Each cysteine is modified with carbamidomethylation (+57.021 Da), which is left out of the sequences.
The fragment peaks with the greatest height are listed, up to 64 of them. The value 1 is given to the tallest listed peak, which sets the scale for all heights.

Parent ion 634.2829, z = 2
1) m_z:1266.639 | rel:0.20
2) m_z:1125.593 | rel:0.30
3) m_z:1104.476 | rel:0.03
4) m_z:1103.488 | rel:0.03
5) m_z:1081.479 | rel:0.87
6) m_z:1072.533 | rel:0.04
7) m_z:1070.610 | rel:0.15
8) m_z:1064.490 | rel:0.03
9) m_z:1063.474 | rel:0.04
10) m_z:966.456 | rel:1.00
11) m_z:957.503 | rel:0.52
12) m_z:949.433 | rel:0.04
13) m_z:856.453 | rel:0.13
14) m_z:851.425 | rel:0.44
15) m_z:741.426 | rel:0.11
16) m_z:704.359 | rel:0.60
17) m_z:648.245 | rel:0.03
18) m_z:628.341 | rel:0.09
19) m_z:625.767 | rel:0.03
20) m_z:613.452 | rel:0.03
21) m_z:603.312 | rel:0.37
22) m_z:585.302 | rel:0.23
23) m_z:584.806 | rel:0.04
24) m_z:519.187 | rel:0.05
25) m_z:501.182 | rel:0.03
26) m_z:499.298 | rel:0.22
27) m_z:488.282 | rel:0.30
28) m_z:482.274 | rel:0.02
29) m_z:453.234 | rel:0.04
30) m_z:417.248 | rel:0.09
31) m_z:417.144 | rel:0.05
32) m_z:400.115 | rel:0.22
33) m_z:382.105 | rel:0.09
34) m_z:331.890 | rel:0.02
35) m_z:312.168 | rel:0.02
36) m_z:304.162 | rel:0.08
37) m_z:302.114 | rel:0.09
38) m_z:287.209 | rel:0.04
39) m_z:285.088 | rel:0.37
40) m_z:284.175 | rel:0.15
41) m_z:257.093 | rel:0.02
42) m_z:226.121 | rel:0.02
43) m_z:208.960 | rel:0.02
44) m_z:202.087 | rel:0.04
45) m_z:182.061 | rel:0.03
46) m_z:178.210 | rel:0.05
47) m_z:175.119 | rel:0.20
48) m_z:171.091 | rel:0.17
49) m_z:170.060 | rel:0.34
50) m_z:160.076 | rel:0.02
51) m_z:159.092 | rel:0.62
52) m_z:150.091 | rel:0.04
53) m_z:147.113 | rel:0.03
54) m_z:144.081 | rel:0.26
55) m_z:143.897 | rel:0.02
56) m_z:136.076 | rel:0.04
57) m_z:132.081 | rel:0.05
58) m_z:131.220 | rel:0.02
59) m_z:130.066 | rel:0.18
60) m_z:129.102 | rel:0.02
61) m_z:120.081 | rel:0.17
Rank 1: WDDFTDALER [0.99]
Modified residues: none
Theoretical neutral mass: 1266.5517 Da
Mass error: -0.3 ppm
Share of listed intensity explained: 54%
Cleavages seen: 9 of 9
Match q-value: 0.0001
Protein: Bifunctional glutamate/proline--tRNA ligase (LOC113498448, A0A7E5W0U1)
Position in protein: 1620-1629
Neutral mass: 1266.551 Da
Fragment ions: 175.119: y1, 304.162: y2, 417.248: y3, 488.282: y4, 603.312: y5, 704.359: y6, 851.425: y7, 966.456: y8, 1081.479: y9, 302.114: b2, 417.144: b3, 585.302: y5-H2O, 949.433: y8-NH3, 1063.474: y9-H2O, 625.767: p-NH3++, 120.081: Imm-F, 159.092: Imm-W

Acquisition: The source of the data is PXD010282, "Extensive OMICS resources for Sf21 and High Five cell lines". Species listed for the study: Spodoptera frugiperda and Trichoplusia ni. Digestion was done with trypsin. Where isotope peaks gave a fragment's charge, it was converted to its singly charged m/z.